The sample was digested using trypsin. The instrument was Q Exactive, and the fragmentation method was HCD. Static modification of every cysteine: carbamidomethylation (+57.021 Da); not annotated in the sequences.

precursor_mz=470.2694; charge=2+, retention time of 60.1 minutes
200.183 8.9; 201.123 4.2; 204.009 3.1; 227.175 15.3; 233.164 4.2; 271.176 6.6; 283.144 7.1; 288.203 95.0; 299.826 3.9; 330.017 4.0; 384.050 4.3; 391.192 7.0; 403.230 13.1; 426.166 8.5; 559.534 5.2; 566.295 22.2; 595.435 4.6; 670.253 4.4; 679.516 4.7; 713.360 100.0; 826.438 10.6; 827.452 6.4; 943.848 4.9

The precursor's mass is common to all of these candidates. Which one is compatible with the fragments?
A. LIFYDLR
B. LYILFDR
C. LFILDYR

Chosen: A (LIFYDLR). Counting the matched b and y ions gives 6 for A, 1 for B and 2 for C.

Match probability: 98%
Peak assignments: 227.175 [b2] | 271.176 [y2-NH3] | 288.203 [y2] | 403.230 [y3] | 426.166 [FYD internal] | 566.295 [y4] | 713.360 [y5] | 826.438 [y6]